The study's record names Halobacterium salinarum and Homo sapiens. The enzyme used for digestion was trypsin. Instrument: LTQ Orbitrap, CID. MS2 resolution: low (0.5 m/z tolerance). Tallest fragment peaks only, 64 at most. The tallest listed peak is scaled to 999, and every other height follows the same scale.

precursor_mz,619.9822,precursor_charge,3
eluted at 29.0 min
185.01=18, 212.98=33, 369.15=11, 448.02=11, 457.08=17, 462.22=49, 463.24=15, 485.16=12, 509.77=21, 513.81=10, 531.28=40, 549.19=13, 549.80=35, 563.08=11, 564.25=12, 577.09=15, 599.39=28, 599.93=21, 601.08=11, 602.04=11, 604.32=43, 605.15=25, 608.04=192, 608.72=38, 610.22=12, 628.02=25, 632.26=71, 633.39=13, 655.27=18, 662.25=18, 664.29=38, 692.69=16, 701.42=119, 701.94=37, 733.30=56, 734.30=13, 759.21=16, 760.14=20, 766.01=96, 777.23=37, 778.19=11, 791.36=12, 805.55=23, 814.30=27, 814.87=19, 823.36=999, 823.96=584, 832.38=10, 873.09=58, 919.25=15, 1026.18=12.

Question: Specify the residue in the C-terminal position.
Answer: That is arginine (R).

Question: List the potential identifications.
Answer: LVDEFGVEHVTTGDALR (0.99)

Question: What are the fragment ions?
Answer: 531.28 is y5, 632.26 is y6 +T, 733.30 is y7 +T, 549.80 is y10 2+ +EHV, 599.39 is y11 2+ +V, 628.02 is y12 2+ +G, 701.42 is y13 2+ +F, 766.01 is y14 2+ +E, 823.36 is y15 2+ +D, 873.09 is y16 2+ +V, 212.98 is b2 +LV, 604.32 is b5 +DEF, 664.29 is b12 2+, 633.39 is y6 isotope, 734.30 is y7 isotope

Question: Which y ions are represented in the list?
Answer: y5, y6, y7, y10, y11, y12, y13, y14, y15 and y16.

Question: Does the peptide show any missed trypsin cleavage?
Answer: No site was missed.